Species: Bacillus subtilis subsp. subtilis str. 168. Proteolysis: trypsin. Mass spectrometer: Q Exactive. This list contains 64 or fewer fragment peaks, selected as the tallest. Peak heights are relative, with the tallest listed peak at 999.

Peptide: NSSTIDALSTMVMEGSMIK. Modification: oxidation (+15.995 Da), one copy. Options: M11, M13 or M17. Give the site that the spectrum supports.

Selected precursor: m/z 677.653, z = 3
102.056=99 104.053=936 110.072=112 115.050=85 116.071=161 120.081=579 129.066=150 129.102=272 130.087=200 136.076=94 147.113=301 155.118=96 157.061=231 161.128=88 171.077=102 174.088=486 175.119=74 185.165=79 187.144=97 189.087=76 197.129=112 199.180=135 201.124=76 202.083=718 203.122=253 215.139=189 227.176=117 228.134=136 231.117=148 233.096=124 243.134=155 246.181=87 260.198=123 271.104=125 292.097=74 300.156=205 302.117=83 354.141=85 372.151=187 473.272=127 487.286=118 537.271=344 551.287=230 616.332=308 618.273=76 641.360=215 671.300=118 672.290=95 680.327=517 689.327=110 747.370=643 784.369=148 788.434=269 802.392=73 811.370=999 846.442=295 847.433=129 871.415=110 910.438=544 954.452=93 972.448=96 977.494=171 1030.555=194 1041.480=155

M17 is the modified position, so the peptide reads NSSTIDALSTMVMEGSM[+15.9949]IK. Localization to M17 is in line with y5 at 551.287 and y6 at 680.327; localization to M13 is not. y6 at 680.327, y7 at 811.370 and y8 at 910.438 will fit M17 but will not fit M11.

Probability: 99%
Annotation: 102.056 (imm. E); 104.053 (imm. M); 129.102 (y1-18); 130.087 (y1-17); 147.113 (y1); 171.077 (int ST-18); 174.088 (a2); 187.144 (int TI-28); 189.087 (int ST); 197.129 (int TI-18); 201.124 (int LS); 202.083 (b2); 203.122 (int MV-28); 215.139 (int TI); 231.117 (int MV); 233.096 (int TM); 260.198 (y2); 271.104 (b3-18); 292.097 (int GSM[+15.9949]); 300.156 (int IDA); 372.151 (b4-18); 487.286 (y5-64); 551.287 (y5); 616.332 (y6-64); 618.273 (b6); 671.300 (b7-18); 672.290 (b7-17); 680.327 (y6); 747.370 (y7-64); 802.392 (b8); 811.370 (y7); 846.442 (y8-64); 871.415 (b9-18); 910.438 (y8); 1041.480 (y9)